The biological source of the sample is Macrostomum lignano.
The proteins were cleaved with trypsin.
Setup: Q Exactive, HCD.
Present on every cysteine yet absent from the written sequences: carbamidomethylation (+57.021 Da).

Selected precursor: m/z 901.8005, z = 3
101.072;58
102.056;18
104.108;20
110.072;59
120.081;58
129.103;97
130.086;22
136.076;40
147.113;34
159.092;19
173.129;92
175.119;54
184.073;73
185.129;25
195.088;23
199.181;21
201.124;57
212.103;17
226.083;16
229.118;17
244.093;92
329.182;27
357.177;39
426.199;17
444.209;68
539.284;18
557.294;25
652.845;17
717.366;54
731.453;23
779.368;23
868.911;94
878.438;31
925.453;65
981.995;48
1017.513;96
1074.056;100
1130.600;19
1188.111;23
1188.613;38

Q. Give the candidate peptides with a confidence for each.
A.
1. SLQDIIAILGMDELSEEDRLTVSR (prob. 99%)

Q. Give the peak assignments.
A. 1074.056 -> y19²⁺, 1017.513 -> y18²⁺, 868.911 -> y15²⁺, 173.129 -> a2, 244.093 -> int. QD, 444.209 -> b4, 925.453 -> y16²⁺, 101.072 -> Imm-Q, 201.124 -> b2, 717.366 -> y12²⁺, 175.119 -> y1, 981.995 -> y17²⁺, 357.177 -> int. LQD, 1188.613 -> y21²⁺+i, 329.182 -> b3, 185.129 -> int. IA, 557.294 -> b5, 731.453 -> y6, 1188.111 -> y21²⁺, 1130.600 -> y20²⁺, 102.056 -> Imm-E, 539.284 -> b5-H2O, 229.118 -> int. DI, 426.199 -> b4-H2O, 652.845 -> y11²⁺

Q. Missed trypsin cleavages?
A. n = 1; after R19.